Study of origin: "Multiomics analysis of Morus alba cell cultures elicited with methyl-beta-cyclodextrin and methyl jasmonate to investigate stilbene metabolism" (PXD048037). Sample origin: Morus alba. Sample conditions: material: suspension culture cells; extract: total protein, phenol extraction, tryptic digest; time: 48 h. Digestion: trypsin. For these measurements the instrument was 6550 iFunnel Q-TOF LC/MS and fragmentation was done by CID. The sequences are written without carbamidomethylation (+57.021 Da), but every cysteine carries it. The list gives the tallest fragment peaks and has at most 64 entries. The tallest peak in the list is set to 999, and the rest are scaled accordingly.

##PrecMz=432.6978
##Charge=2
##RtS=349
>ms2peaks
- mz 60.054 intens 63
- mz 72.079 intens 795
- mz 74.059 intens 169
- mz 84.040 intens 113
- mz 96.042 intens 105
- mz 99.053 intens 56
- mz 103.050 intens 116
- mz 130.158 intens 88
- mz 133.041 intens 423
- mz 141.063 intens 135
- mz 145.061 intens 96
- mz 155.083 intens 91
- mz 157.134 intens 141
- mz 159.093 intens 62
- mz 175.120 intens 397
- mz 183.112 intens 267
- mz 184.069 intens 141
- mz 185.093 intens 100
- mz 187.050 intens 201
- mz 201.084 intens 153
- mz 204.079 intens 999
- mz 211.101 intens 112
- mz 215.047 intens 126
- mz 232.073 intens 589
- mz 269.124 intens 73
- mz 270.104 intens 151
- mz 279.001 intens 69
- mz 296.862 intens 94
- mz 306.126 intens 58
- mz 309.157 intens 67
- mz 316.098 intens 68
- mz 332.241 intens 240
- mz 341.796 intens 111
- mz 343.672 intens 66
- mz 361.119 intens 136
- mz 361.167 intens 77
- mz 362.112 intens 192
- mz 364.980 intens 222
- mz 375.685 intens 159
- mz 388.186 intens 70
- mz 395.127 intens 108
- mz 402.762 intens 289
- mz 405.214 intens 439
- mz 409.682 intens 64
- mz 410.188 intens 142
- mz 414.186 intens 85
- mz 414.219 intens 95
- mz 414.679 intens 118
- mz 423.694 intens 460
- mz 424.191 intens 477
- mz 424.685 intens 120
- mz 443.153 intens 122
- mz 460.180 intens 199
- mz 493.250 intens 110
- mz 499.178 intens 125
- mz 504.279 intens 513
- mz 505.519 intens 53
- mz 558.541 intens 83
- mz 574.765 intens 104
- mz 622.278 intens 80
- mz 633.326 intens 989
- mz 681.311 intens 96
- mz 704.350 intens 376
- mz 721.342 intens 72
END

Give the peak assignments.
ion	m/z
y1	175.120
y3	405.214
y4	504.279
y5	633.326
y6	704.350
b2	232.073
b3	361.119
b4	460.180
y3-NH3	388.186
y6-H2O++	343.672
a1	133.041
a2	204.079
p-H2O++	423.694
p-NH3++	424.191
immonium V	72.079

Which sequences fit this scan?
1) CAEVTER | 0.98

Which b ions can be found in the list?
b2, b3 and b4.

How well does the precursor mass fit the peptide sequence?
The expected m/z is 432.6976, making the error +0.4 ppm.

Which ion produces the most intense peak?
At m/z 204.079: a2, corresponding to the first 2 residues (CA), charge 1+, minus CO.

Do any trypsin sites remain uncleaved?
None.